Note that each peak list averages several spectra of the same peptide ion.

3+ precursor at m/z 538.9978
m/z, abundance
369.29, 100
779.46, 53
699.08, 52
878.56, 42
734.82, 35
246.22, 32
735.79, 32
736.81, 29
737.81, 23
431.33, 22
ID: [iTRAQ8plex]-K[iTRAQ8plex]VYADAIAR
Certainty: 0.90
Alternatives: none found
Modifications: an iTRAQ 8-plex tag on the N-terminus and an iTRAQ 8-plex tag on K1; Formula: C59[13C]14H123N19[15N]2O19; Monoisotopic mass: 1613.9714 Da; Intensity explained: 54%; Order not fixed by the main ion series: Y3-I7, A8-R9
What each peak is: 246.22 y2; 369.29 b1²⁺; 779.46 y7; 878.56 y8

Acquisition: In terms of species, the sample is from Arabidopsis thaliana. Note that fragmentation was by CID. Expect fragment mass errors of up to 0.5 m/z.